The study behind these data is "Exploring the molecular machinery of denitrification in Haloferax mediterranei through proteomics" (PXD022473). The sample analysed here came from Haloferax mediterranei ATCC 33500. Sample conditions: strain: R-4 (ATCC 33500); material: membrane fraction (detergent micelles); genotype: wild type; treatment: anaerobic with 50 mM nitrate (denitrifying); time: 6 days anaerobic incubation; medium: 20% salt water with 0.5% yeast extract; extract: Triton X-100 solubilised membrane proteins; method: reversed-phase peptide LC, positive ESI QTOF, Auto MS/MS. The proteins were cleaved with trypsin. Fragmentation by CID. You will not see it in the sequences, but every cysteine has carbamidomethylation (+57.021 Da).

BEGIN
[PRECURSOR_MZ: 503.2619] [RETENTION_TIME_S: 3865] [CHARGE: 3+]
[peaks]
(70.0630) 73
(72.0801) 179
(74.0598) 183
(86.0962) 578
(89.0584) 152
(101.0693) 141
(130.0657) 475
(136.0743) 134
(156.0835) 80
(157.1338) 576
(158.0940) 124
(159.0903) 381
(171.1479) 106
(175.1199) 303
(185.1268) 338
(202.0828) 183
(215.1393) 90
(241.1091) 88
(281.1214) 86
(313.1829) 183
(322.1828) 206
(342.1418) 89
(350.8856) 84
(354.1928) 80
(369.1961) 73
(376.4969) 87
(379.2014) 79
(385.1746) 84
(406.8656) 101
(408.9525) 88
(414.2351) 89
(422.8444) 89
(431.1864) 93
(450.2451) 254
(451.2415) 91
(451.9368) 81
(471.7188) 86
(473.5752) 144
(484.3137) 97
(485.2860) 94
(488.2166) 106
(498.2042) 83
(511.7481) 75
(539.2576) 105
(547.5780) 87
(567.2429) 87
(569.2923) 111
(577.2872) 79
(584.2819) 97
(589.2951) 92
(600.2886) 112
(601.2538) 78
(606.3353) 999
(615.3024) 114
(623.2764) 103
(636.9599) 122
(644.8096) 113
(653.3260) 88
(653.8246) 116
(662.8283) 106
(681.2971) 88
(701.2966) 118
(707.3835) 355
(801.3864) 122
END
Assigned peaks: y1 +R (175.1199); y2 +F (322.1828); y3 +Q (450.2451); y5 +GV (606.3353); y6 +T (707.3835); y6++ (354.1928); b2 +AL (185.1268); b3 +Q (313.1829); b4 +T (414.2351); b6 +SN (615.3024); b7 +W (801.3864); y1-NH3 (158.0940); y9-NH3++ (539.2576); y10-H2O++ (589.2951); y11-H2O++ (653.3260); y11-NH3++ (653.8246); a2 (157.1338); int. SN (202.0828); int. QTSN (431.1864); V immonium (72.0801); T immonium (74.0598); L/I immonium (86.0962); Q immonium (101.0693); W immonium (159.0903)
Match: ALQTSNWTGVQFR
Reliability: 99%
Could also be: -
Modified residues: none
Calculated monoisotopic mass: 1506.7579 Da
Mass error: +3.9 ppm
Intensity explained: 58%
Backbone bonds with an ion: 9 of 12
Measured neutral mass: 1506.764 Da
Order taken from the database: A1-L2, S5-N6, G9-V10